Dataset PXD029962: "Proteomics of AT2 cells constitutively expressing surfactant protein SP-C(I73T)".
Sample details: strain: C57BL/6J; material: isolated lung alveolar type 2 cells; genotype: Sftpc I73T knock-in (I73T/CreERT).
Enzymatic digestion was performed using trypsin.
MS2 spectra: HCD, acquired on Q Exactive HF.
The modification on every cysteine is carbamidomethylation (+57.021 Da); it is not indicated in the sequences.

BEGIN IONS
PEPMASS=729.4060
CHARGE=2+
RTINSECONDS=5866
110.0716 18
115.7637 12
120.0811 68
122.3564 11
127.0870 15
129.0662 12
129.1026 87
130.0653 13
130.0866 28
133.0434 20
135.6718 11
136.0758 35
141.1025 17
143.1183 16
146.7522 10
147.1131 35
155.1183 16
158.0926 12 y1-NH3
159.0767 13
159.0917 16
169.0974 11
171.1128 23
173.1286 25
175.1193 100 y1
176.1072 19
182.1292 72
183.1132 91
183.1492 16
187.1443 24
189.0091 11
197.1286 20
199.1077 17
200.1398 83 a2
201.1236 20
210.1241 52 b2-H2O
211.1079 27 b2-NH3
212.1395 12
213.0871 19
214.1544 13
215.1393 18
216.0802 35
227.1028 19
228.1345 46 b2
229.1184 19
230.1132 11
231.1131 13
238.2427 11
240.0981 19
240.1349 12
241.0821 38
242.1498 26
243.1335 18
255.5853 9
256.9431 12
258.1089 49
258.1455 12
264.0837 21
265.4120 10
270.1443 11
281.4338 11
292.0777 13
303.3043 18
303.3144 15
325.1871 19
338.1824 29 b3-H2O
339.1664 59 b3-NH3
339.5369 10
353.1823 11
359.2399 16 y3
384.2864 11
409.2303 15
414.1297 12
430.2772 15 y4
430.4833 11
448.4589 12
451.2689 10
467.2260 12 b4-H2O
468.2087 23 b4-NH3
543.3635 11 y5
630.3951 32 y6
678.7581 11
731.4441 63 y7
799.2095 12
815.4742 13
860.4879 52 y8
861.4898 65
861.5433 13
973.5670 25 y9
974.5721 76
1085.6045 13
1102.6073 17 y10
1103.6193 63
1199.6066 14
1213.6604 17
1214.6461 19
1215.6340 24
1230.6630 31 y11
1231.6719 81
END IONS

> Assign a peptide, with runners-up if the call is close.
* QVQELETSLAALR (0.99)

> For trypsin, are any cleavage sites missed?
The peptide contains none.

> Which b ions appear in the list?
b2.

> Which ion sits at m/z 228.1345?
For m/z 228.1345, the assignment is b2: the first 2 residues (QV), charge 1+.

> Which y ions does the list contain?
y1, y3, y4, y5, y6, y7, y8, y9, y10 and y11.